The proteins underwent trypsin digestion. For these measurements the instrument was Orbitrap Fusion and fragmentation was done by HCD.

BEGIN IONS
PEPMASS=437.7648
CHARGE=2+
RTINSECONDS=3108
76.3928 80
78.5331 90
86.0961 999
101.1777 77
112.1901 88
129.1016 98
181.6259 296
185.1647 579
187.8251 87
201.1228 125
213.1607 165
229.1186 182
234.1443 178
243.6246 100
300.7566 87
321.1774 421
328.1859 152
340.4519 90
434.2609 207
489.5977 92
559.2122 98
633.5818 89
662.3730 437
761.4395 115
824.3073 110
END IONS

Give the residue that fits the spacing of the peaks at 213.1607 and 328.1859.
For a gap of 115.0252, the match is aspartate (D), with residue mass 115.0269.

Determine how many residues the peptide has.
It contains 8 residues.

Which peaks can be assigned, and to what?
234.14	y2 +SK
321.18	y3 +S
434.26	y4 +I
662.37	y6 +DL
761.44	y7 +V
213.16	b2 +LV
328.19	b3 +D
129.10	y1-H2O
185.16	a2
201.12	internal-IS
229.12	internal-DL
86.10	immonium L/I

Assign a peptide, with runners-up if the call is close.
LVDLISSK
Assignment confidence: highly likely
Next best: VLDIISSK - less likely
More than one sequence is compatible with the scan.

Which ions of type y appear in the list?
y2, y3, y4, y6 and y7.

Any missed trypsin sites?
No.